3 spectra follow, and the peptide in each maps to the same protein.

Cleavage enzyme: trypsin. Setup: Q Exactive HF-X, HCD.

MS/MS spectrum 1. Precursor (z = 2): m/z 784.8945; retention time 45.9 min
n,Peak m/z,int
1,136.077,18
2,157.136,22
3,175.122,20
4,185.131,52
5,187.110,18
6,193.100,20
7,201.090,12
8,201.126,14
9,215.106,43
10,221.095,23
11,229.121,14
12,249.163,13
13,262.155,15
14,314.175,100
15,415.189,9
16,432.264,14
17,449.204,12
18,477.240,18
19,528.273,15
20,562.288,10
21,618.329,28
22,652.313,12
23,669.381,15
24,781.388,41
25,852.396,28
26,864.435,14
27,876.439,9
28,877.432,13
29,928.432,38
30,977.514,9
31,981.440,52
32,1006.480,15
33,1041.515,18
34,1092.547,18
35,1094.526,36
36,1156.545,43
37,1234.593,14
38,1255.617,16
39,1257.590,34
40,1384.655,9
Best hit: IAEVDIM(+15.99)YGEGISR
Confidence: confident
Also possible: -
Fragment ions:
- 314.18: b3
- 185.13: b2
- 1156.55: y10
- 781.39: y7
- 928.43: y8
- 618.33: y6
- 221.10: internal YG
- 157.14: a2
- 175.12: y1
- 193.10: internal YG-CO
- 1041.52: y9
- 1092.55: y10-CH4SO
- 136.08: immonium Y
- 1255.62: y11
- 528.27: b5
- 262.16: y2
- 864.44: y8-CH4SO
- 201.13: internal IS
- 432.26: y4
- 229.12: internal EV
- 201.09: internal AE
- 977.51: y9-CH4SO
- 415.19: internal AEVD
- 1384.66: y12
Further peaks fit a co-eluting peptide: DVVYIEAENAYER (2+, m/z 785.89): b2 215.11, b4 477.24, y5 652.31, y7 852.40, y8 981.44, y9 1094.53, y10 1257.59

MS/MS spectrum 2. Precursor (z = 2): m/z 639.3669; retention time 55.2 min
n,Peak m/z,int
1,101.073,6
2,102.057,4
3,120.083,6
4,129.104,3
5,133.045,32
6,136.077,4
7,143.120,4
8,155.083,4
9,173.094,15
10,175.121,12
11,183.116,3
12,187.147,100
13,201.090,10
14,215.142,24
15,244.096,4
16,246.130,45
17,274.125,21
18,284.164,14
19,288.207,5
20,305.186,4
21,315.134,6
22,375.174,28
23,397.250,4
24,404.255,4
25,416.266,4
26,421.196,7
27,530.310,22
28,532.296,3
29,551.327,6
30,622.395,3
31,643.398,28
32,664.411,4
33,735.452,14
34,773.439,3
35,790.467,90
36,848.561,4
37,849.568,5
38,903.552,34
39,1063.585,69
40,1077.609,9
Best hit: TIC(+57.02)IFINQIR
Confidence: confident
Also possible: -
Fragment ions:
- 187.15: a2
- 790.47: y6
- 1063.59: y8
- 246.13: internal IC(+57.02)-CO
- 903.55: y7
- 133.05: immonium C(cam)
- 375.17: b3
- 643.40: y5
- 215.14: b2
- 530.31: y4
- 274.13: internal IC(+57.02)
- 175.12: y1
- 421.20: internal C(+57.02)IF
- 120.08: immonium F
- 101.07: immonium Q
- 288.21: y2
- 416.27: y3
- 773.44: y6-NH3
- 532.30: y8++

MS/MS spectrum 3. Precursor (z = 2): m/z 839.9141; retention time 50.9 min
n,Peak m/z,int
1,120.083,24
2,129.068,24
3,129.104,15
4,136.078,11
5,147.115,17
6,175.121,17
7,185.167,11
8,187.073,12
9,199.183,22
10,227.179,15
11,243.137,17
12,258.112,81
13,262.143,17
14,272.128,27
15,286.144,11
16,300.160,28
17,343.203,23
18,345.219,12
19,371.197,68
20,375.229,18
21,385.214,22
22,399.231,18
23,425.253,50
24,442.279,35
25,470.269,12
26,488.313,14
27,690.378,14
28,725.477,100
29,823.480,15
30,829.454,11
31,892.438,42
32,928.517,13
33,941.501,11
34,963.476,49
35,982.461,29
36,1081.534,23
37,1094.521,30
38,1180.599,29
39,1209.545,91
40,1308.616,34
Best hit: AGELVDMASDSDIIDK
Confidence: fairly confident
Also possible: -
Fragment ions:
- 1209.55: y11
- 258.11: b3
- 371.20: b4
- 963.48: y9
- 892.44: y8
- 1308.62: y12
- 1094.52: y10
- 300.16: internal GEL
- 129.07: b2
- 343.20: a4
- 199.18: internal II-CO
- 399.23: internal GELV
- 375.23: y3
- 243.14: internal EL
- 147.12: y1
- 262.14: y2
- 129.10: y1-H2O
- 227.18: internal II
- 488.31: y4
- 690.38: y6
- 187.07: internal GE
- 470.27: b5

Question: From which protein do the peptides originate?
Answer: Protein RecA (recA, A0AAW9JZW8, Carnobacterium maltaromaticum).

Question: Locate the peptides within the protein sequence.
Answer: TICIFINQIR (186-195), IAEVDIMYGEGISR (256-269), AGELVDMASDSDIIDK (270-285).

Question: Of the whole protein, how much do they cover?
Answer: 12% of the protein: 40 of 345 residues.